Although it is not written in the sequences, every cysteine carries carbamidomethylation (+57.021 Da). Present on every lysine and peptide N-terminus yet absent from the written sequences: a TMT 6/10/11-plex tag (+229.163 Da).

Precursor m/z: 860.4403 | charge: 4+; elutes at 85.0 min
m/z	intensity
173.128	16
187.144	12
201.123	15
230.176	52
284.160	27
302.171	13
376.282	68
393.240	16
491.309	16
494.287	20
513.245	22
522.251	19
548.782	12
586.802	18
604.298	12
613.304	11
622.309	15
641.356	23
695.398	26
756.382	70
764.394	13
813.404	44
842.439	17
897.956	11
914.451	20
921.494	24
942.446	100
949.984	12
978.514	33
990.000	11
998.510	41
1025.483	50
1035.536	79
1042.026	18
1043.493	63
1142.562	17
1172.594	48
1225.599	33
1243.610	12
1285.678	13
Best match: YTFDGETVTLSPSQGVNQLHGGPEGFDK (99%)
PTMs: only the fixed ones
Molecular formula: C147[13C]8H234N36[15N]2O50
Precursor error: +5.1 ppm
Explained intensity: 86%
Bonds covered: 22 of 27
Protein match: Aldose 1-epimerase (galM, P0A9C3)
Order not shown by the fragments: S13-Q14, G15-V16, N17-Q18, P23-E24, G25-F26
What each peak is: 942.446 is b6, 1035.536 is y8, 756.382 is b4, 376.282 is y1, 1043.493 is b7, 1025.483 is b7-18, 1172.594 is y9, 813.404 is b5, 998.510 is y17(2+), 978.514 is y7, 1225.599 is b9-18, 284.160 is internal TVT-18, 695.398 is y4, 921.494 is y6, 641.356 is b3, 914.451 is a6, 494.287 is b2, 586.802 is y9(2+), 1042.026 is y18(2+), 842.439 is y14(2+), 1142.562 is b8, 173.128 is internal TV-28, 393.240 is b1, 491.309 is y2, 201.123 is internal TV, 1285.678 is y10, 302.171 is internal TVT, 764.394 is y12(2+), 949.984 is y16(2+), 1243.610 is b9, 990.000 is y17-17(2+), 897.956 is y15-17(2+)

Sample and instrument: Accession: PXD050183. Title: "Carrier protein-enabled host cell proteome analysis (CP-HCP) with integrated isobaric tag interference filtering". Source organism: Escherichia coli. Conditions of this sample: strain: DH5-alpha; material: cell lysate digest; medium: LB broth. Digest: trypsin. Mass spectrometer Orbitrap Fusion, fragmentation HCD.